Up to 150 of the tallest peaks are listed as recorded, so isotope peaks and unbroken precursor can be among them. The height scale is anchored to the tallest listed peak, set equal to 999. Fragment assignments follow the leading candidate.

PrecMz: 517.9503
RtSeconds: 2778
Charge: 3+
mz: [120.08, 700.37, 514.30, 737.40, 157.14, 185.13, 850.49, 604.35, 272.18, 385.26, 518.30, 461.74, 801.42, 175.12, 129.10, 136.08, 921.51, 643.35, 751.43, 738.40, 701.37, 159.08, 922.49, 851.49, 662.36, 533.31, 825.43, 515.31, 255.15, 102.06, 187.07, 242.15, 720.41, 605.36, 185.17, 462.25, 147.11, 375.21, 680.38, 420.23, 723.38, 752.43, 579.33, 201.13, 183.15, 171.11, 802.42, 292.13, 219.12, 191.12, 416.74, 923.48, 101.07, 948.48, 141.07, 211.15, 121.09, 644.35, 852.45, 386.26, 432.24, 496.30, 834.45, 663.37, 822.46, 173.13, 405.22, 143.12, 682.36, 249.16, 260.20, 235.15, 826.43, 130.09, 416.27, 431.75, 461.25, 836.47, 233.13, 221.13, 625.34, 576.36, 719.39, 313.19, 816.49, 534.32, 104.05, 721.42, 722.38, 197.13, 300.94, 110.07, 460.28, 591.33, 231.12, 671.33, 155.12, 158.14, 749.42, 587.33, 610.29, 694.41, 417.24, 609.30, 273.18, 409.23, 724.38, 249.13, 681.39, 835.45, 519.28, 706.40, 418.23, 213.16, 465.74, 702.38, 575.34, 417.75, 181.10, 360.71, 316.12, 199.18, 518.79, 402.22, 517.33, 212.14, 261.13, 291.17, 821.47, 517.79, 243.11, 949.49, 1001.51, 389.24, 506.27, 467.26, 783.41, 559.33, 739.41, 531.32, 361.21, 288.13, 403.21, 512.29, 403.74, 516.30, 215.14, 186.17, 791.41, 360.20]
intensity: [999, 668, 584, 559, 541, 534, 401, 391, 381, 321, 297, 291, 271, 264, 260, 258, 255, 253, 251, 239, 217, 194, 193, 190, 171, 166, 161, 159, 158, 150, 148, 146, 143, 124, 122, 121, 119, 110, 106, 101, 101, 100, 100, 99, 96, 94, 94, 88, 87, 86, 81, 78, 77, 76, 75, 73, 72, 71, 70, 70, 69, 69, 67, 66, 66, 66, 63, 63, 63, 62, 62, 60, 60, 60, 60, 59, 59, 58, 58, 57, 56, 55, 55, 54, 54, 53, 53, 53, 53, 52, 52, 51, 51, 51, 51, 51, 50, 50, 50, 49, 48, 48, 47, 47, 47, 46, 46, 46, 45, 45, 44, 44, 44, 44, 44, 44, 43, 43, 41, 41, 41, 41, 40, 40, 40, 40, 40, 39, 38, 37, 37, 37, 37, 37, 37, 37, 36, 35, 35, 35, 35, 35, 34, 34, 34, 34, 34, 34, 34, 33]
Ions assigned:
175.12  y1 +R
272.18  y2 +P
385.26  y3 +L
514.30  y4 +E
643.35  y5 +E
700.37  y6 +G
801.42  y7 +T
948.48  y8 +F
420.23  b3 +KYQ
533.31  b4 +L
604.35  b5 +A
751.43  b6 +F
255.15  y2-NH3
496.30  y4-H2O
625.34  y5-H2O
682.36  y6-H2O
783.41  y7-H2O
465.74  y8-H2O++
1001.51  y9-H2O
402.22  b3-H2O
403.21  b3-NH3
587.33  b5-NH3
834.45  b7-H2O
576.36  a5
141.07  internal TG-H2O
157.14  internal LA-CO
159.08  internal TG
183.15  internal LP-CO
185.13  internal LA
187.07  internal GE
191.12  internal AF-CO
211.15  internal LP
219.12  internal AF
221.13  internal FT-CO
231.12  internal FT-H2O
242.15  internal QL
249.13  internal FT
292.13  internal YQ
316.12  internal GEE
405.22  internal YQL
101.07  Q immonium
102.06  E immonium
120.08  F immonium
136.08  Y immonium
121.09  F immonium M+1
158.14  internal LA-CO M+1
273.18  y2 M+1
386.26  y3 M+1
515.31  y4 M+1
534.32  b4 M+1
605.36  b5 M+1
644.35  y5 M+1
701.37  y6 M+1
702.38  y6 M+2
752.43  b6 M+1
802.42  y7 M+1
835.45  b7-H2O M+1
949.49  y8 M+1
Candidates:
- KYQLAFTGEELPR 99%
Formula: C71H110N18O21 | Monoisotopic mass: 1550.8093 Da | Mass error: +12.7 ppm | Intensity explained: 55% | Cleavages seen: 10 of 12 | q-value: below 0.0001 | Measured neutral mass: 1550.829 Da

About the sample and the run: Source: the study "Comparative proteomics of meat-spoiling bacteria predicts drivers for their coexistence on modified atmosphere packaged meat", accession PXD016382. The sample: material: bacterial cells; medium: meat simulation medium; time: exponential growth phase. Digestion: trypsin. Data were collected with HCD fragmentation on Q Exactive HF-X.